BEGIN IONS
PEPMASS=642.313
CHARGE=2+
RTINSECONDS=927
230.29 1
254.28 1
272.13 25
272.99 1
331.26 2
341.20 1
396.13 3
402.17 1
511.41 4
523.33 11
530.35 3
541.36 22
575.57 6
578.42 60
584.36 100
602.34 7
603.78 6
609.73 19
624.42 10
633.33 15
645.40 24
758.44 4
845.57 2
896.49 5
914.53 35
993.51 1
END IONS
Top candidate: (+229.16)-TAQDLSS(+79.97)PR
Posterior probability: 0.99
PTMs: a TMT 6/10/11-plex tag on the N-terminus and phosphorylation on S7 | Intensity explained: 36% | Bonds covered: 6 of 8 | Protein match: Probable ATP-dependent RNA helicase DDX20 (DDX20, Q9UHI6) | Species: Homo sapiens | Residues whose order the peaks leave open: A2-Q3, P8-R9
What each peak is: y2 = 272.13; b1 = 331.26; b3 = 530.35; b4 = 645.40; b5 = 758.44; b6 = 845.57; y3-H3PO4 = 341.20; y5-H3PO4 = 541.36; b7-H3PO4 = 914.53; p-H2O²⁺ = 633.33

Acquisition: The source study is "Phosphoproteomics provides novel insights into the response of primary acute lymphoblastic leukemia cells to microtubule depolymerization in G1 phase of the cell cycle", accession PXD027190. Organism(s): Homo sapiens. RIPA lysis, FASP trypsin/LysC digestion, TMT10-plex labelling, TiO2 and Fe-NTA phosphopeptide enrichment, basic pH RP fractionation into 18 super-fractions, nanoLC C18, Orbitrap Fusion Lumos SPS-MS3. The sample: strain: ALL-5 primary acute lymphoblastic leukemia cells; material: cells (G1 phase, elutriated); health: acute lymphoblastic leukemia; medium: Iscove's Modified Dulbecco's Medium with supplements; extract: phosphopeptide enriched (TiO2 and Fe-NTA). The peptides come from proteins digested with trypsin. Spectra from Orbitrap Fusion Lumos. Expect fragment mass errors of up to 0.5 m/z.